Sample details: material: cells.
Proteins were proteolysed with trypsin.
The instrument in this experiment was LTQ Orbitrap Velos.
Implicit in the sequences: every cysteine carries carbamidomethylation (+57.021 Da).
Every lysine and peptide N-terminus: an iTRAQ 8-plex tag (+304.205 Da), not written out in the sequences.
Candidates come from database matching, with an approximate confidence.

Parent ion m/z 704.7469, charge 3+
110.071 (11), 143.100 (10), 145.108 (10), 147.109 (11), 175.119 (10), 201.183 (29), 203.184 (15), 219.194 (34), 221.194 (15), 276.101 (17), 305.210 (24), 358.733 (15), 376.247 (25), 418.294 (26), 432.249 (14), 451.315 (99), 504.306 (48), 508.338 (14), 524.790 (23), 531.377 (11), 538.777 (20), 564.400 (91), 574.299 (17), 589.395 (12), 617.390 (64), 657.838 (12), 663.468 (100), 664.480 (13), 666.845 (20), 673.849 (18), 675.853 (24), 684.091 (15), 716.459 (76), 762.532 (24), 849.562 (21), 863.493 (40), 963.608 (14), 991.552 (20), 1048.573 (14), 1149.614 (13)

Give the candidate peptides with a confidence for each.
1. AQIVM[Oxidation]QGTNSVVLK | 99%

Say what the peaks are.
  451.315 y1
  564.400 y2
  663.468 y3
  762.532 y4
  849.562 y5
  963.608 y6
  376.247 b1
  504.306 b2
  617.390 b3
  716.459 b4
  863.493 b5
  991.552 b6
  1048.573 b7
  1149.614 b8
  589.395 a3
  276.101 int. M[Oxidation]Q
  305.210 whole tag

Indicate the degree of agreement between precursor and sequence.
Theory gives m/z 704.7484; the error is then -2.1 ppm.